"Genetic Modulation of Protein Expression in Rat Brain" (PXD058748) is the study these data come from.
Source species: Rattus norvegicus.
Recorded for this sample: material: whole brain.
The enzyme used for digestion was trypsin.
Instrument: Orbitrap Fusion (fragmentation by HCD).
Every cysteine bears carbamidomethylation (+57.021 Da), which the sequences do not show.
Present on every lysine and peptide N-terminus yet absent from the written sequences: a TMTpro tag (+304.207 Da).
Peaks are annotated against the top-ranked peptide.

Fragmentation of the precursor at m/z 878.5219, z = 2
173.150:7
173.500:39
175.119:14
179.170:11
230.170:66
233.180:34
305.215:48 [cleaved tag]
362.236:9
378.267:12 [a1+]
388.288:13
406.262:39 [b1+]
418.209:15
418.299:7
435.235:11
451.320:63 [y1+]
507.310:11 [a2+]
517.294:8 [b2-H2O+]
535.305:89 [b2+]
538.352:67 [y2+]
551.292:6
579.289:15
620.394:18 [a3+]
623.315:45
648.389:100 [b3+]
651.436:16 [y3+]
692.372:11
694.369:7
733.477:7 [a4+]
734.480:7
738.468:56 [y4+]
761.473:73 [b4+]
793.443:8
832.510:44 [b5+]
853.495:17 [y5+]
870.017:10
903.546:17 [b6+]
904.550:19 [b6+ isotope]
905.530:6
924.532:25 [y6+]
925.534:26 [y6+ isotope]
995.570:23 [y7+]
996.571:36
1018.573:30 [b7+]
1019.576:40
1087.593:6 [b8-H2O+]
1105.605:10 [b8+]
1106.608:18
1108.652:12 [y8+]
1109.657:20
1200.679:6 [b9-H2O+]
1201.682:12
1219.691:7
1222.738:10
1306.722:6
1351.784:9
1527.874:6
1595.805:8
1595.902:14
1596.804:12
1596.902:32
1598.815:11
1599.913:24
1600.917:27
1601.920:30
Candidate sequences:
  TELLAADSLSK (0.99)
PTMs: only the fixed ones; Elemental formula: C65[13C]14H136N14[15N]4O25; Calculated monoisotopic mass: 1755.0275 Da; Protein's organism: Rattus norvegicus; Observed mass: 1755.029 Da; Order not shown by the fragments: none